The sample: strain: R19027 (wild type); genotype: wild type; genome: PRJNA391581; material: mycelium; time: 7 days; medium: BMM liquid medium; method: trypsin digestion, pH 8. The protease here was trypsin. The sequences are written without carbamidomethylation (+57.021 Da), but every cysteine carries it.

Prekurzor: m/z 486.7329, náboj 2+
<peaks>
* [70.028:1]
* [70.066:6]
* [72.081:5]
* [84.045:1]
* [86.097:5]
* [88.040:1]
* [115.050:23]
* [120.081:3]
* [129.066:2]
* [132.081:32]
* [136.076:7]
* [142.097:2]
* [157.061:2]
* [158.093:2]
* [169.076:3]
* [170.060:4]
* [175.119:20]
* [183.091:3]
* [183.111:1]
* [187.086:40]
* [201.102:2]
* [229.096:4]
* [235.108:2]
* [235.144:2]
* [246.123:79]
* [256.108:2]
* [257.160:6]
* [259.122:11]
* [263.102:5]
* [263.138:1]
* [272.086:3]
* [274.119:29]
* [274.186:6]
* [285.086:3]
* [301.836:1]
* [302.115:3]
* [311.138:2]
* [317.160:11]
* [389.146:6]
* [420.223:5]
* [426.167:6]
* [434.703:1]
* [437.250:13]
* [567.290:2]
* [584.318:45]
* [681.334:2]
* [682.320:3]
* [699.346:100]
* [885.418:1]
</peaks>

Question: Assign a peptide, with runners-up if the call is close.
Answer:
1) SWDFYVR, 0.99

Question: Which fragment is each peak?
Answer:
imm(V): 72.081
imm(D): 88.040
imm(F): 120.081
imm(Y): 136.076
y1-NH3: 158.093
y1: 175.119
internal DF-CO: 235.108
internal YV-CO: 235.144
a2: 246.123
b2-H2O: 256.108
y2-NH3: 257.160
internal DF: 263.102
internal YV: 263.138
b2: 274.119
y2: 274.186
internal WD: 302.115
internal FY: 311.138
b3: 389.146
y3-NH3: 420.223
internal DFY: 426.167
y6-NH3^2: 434.703
y3: 437.250
y4-NH3: 567.290
y4: 584.318
y5-H2O: 681.334
y5-NH3: 682.320
y5: 699.346
y6: 885.418

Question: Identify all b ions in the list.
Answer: b2 and b3.